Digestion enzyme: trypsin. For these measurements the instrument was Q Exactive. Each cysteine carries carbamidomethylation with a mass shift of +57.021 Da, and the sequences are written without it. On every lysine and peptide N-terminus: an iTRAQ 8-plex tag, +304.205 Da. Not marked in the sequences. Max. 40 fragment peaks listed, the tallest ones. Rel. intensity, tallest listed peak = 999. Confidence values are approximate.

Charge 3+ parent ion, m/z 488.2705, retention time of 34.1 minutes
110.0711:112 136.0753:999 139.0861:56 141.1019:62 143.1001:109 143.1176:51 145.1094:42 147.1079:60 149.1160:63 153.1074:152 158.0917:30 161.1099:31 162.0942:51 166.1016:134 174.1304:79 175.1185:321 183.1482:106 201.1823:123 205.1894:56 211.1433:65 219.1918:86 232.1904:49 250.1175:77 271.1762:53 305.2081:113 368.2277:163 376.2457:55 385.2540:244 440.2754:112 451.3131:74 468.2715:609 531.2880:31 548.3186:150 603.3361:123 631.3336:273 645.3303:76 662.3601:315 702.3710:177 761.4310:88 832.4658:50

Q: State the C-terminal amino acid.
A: Arginine, R.

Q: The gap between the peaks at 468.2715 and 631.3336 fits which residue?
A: The gap amounts to 163.0621; the matching residue is tyrosine (Y) at residue mass 163.0633.

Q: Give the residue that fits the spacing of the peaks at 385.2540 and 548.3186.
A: The gap comes to 163.0646. The residue that fits is tyrosine (Y), residue mass 163.0633.

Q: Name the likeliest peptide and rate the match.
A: YYAVNYPLR
Match probability: 0.99

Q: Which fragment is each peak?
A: 136.0753 (immonium Y) | 158.0917 (y1-17) | 175.1185 (y1) | 183.1482 (int(PL-28)) | 211.1433 (int(PL)) | 271.1762 (y2-17) | 368.2277 (y3-17) | 385.2540 (y3) | 440.2754 (a1) | 468.2715 (b1) | 531.2880 (y4-17) | 548.3186 (y4) | 603.3361 (a2) | 631.3336 (b2) | 645.3303 (y5-17) | 662.3601 (y5) | 702.3710 (b3) | 761.4310 (y6) | 832.4658 (y7)

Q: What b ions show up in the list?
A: b1, b2 and b3.

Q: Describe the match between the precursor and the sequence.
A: The calculated value is m/z 488.2714, and the resulting error is -1.8 ppm.